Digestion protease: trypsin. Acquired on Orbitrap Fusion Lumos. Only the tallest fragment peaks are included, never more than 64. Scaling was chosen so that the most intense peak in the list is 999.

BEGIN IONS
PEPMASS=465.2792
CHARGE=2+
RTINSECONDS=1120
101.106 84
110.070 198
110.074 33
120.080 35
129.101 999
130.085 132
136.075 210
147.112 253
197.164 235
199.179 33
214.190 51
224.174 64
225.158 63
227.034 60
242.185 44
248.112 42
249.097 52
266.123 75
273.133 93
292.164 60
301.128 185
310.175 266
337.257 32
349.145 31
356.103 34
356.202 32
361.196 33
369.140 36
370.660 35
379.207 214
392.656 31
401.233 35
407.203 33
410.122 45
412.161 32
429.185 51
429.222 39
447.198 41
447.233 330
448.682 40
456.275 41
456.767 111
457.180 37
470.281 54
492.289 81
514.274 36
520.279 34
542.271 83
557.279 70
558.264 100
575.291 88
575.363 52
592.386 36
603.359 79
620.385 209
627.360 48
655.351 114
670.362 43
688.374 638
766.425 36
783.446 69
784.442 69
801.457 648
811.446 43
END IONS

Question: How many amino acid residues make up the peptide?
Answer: Residues: 7.

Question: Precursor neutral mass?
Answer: First m/z − 1.00728, then × 2: 928.544 Da.

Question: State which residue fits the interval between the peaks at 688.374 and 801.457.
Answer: The two peaks differ by 113.083; this matches leucine or isoleucine (L/I), residue mass 113.084.

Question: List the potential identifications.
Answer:
1) KLLQHYK, probability 0.99

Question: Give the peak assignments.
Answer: 101.106 = a(1), 110.070 = immonium H, 129.101 = y(1)-H2O, 130.085 = y(1)-NH3, 136.075 = immonium Y, 147.112 = y(1), 214.190 = a(2), 224.174 = b(2)-H2O, 225.158 = b(2)-NH3, 242.185 = b(2), 266.123 = internal-QH, 273.133 = internal-HY-CO, 292.164 = y(2)-H2O, 301.128 = internal-HY, 310.175 = y(2), 337.257 = b(3)-H2O, 379.207 = internal-LQH, 401.233 = y(6)^2, 429.185 = internal-QHY, 429.222 = y(3)-H2O, 447.233 = y(3), 456.275 = precursor-H2O^2, 456.767 = precursor-NH3^2, 492.289 = internal-LLQH, 542.271 = internal-LQHY, 557.279 = y(4)-H2O, 558.264 = y(4)-NH3, 575.291 = y(4), 592.386 = a(5), 603.359 = b(5)-NH3, 620.385 = b(5), 688.374 = y(5), 766.425 = b(6)-NH3, 783.446 = b(6), 801.457 = y(6)

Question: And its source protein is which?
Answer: Knr4/Smi1-like domain-containing protein (Fjoh_2580, A5FGR4), residues 410 to 416.